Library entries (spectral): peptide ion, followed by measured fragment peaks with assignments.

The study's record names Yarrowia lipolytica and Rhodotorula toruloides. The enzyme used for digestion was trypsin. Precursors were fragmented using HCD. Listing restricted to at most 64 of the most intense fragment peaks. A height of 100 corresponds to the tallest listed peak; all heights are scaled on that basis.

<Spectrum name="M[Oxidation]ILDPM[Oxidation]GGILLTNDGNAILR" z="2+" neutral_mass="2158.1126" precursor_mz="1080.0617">
<peakList>
  <ion mz="835.9476" relInt="100" ann="y16^2"/>
  <ion mz="178.3205" relInt="78"/>
  <ion mz="973.5035" relInt="46" ann="y9"/>
  <ion mz="1199.6699" relInt="40" ann="y11"/>
  <ion mz="1670.8798" relInt="39" ann="y16"/>
  <ion mz="489.2367" relInt="31" ann="b4"/>
  <ion mz="1426.7943" relInt="31" ann="y14"/>
  <ion mz="1086.5850" relInt="30" ann="y10"/>
  <ion mz="643.3873" relInt="24" ann="y6"/>
  <ion mz="261.1265" relInt="23" ann="b2"/>
  <ion mz="233.1297" relInt="22" ann="a2"/>
  <ion mz="1606.8838" relInt="21" ann="y16-64"/>
  <ion mz="803.9515" relInt="19" ann="y16-64^2"/>
  <ion mz="374.2112" relInt="18" ann="b3"/>
  <ion mz="872.4577" relInt="16" ann="y8"/>
  <ion mz="1899.0060" relInt="11" ann="y18"/>
  <ion mz="1048.0725" relInt="11"/>
  <ion mz="587.2530" relInt="10"/>
  <ion mz="1785.9219" relInt="10" ann="y17"/>
  <ion mz="885.7202" relInt="9"/>
  <ion mz="1120.6327" relInt="9"/>
  <ion mz="1009.5344" relInt="9" ann="b10-64"/>
  <ion mz="350.0497" relInt="8"/>
  <ion mz="365.5748" relInt="8"/>
  <ion mz="231.8047" relInt="7"/>
  <ion mz="288.2021" relInt="7" ann="y2"/>
  <ion mz="177.8288" relInt="6"/>
  <ion mz="149.1532" relInt="6"/>
  <ion mz="144.9835" relInt="6"/>
  <ion mz="127.2417" relInt="5"/>
</peakList>
</Spectrum>
Confidence in the match: 99%

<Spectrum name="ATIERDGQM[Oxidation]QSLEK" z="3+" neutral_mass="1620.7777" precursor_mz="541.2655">
<peakList>
  <ion mz="725.3527" relInt="100" ann="y12^2"/>
  <ion mz="668.8115" relInt="47" ann="y11^2"/>
  <ion mz="693.3542" relInt="26" ann="y12-64^2"/>
  <ion mz="775.8758" relInt="18" ann="y13^2"/>
  <ion mz="145.0956" relInt="17" ann="a2"/>
  <ion mz="532.2378" relInt="17"/>
  <ion mz="666.3195" relInt="16"/>
  <ion mz="636.8120" relInt="13" ann="y11-64^2"/>
  <ion mz="402.1916" relInt="12"/>
  <ion mz="173.0907" relInt="12" ann="b2"/>
  <ion mz="604.3008" relInt="10"/>
  <ion mz="535.2625" relInt="9" ann="precursor-18^3"/>
  <ion mz="532.7473" relInt="8"/>
  <ion mz="459.7040" relInt="7"/>
  <ion mz="751.3652" relInt="7" ann="y6"/>
  <ion mz="780.8687" relInt="7"/>
  <ion mz="936.4471" relInt="7" ann="y8"/>
  <ion mz="476.2698" relInt="7" ann="y4"/>
  <ion mz="187.1423" relInt="6" ann="int(TI-28)"/>
  <ion mz="268.1635" relInt="6" ann="b3-18"/>
  <ion mz="660.2967" relInt="6" ann="y11-17^2"/>
  <ion mz="659.8041" relInt="5" ann="y11-18^2"/>
  <ion mz="716.3500" relInt="5" ann="y12-18^2"/>
  <ion mz="716.8369" relInt="5" ann="y12-17^2"/>
  <ion mz="450.6990" relInt="5"/>
  <ion mz="129.1009" relInt="5" ann="y1-18"/>
  <ion mz="483.9056" relInt="5" ann="y12^3"/>
  <ion mz="147.1116" relInt="5" ann="y1"/>
  <ion mz="531.7778" relInt="5"/>
  <ion mz="595.2814" relInt="5" ann="y10-18^2"/>
  <ion mz="767.3557" relInt="4" ann="y13-17^2"/>
  <ion mz="743.8741" relInt="4" ann="y13-64^2"/>
  <ion mz="276.1526" relInt="4" ann="y2"/>
  <ion mz="514.2594" relInt="4" ann="int(IERD)"/>
  <ion mz="416.1553" relInt="3"/>
  <ion mz="766.8749" relInt="3" ann="y13-18^2"/>
  <ion mz="127.0859" relInt="3"/>
  <ion mz="522.2299" relInt="3"/>
  <ion mz="587.3010" relInt="3" ann="y5-17"/>
  <ion mz="178.3151" relInt="3"/>
  <ion mz="130.0853" relInt="3" ann="y1-17"/>
  <ion mz="872.4415" relInt="3" ann="y8-64"/>
  <ion mz="136.0752" relInt="3"/>
  <ion mz="871.4240" relInt="3" ann="b8"/>
  <ion mz="376.1842" relInt="3" ann="y6^2"/>
  <ion mz="110.0590" relInt="3"/>
  <ion mz="526.2354" relInt="3" ann="y9^2"/>
  <ion mz="627.8015" relInt="3"/>
  <ion mz="453.1892" relInt="3"/>
  <ion mz="663.2786" relInt="2"/>
  <ion mz="215.1383" relInt="2" ann="int(TI)"/>
  <ion mz="707.8235" relInt="2"/>
  <ion mz="110.0705" relInt="2"/>
  <ion mz="234.1430" relInt="2"/>
  <ion mz="175.1182" relInt="2"/>
  <ion mz="643.3053" relInt="2"/>
  <ion mz="595.7724" relInt="2" ann="y10-17^2"/>
  <ion mz="371.1695" relInt="2"/>
  <ion mz="523.2468" relInt="2"/>
  <ion mz="389.2395" relInt="2" ann="y3"/>
  <ion mz="684.3425" relInt="2"/>
  <ion mz="399.2310" relInt="2" ann="int(IER)"/>
  <ion mz="739.8636" relInt="2"/>
  <ion mz="509.7348" relInt="2" ann="b9^2"/>
</peakList>
</Spectrum>
Confidence in the match: 99%